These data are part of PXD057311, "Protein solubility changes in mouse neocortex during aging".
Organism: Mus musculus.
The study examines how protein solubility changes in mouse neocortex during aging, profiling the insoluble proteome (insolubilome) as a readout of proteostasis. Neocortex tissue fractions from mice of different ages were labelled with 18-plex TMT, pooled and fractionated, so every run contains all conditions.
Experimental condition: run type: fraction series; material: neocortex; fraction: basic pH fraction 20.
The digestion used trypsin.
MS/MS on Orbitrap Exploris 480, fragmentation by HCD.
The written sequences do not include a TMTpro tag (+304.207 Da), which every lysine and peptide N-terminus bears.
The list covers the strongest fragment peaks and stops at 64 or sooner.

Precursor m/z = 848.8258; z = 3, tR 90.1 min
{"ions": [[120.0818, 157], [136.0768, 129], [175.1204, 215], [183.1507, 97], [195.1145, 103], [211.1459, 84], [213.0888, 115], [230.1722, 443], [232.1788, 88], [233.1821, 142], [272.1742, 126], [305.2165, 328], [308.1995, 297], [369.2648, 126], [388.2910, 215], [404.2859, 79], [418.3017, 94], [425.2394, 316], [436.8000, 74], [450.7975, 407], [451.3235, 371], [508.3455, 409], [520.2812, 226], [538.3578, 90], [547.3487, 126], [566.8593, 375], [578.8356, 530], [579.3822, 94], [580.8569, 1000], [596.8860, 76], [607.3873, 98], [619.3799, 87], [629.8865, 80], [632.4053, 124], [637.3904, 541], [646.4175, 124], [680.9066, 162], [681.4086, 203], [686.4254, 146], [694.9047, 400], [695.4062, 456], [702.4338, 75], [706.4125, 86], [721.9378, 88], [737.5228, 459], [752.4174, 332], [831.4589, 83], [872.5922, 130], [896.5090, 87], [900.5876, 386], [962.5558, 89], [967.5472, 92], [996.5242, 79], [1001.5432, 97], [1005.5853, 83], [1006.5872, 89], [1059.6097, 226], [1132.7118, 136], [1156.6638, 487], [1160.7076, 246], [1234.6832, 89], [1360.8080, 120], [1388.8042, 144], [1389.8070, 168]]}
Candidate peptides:
* KYPYPMPPLPDEGK: 0.99
Molecular formula: C101[13C]21H189N19[15N]6O30S
Bonds covered: 11 of 13
Protein match: Disintegrin and metalloproteinase domain-containing protein 22 (Adam22, Q9R1V6)
Protein positions: 877-890
Organism: Mus musculus
Precursor neutral mass: 2543.456 Da
Ion assignments:
- immonium Y, 136.0768
- int(PL-CO), 183.1507
- int(PP), 195.1145
- int(PL), 211.1459
- int(PD), 213.0888
- cleaved tag, 305.2165
- int(PPL), 308.1995
- b1++, 369.2648
- y5++, 425.2394
- b2++, 450.7975
- y1, 451.3235
- y2, 508.3455
- int(PPLPD), 520.2812
- y8++, 578.8356
- b4++, 580.8569
- y3-H2O, 619.3799
- y3, 637.3904
- b6++, 694.9047
- b6++ 13C, 695.4062
- b1, 737.5228
- y4, 752.4174
- y5-H2O, 831.4589
- a2, 872.5922
- b2, 900.5876
- y6, 962.5558
- y7, 1059.6097
- a4, 1132.7118
- y8, 1156.6638
- b4, 1160.7076
- a6, 1360.8080
- b6, 1388.8042
- b6 13C, 1389.8070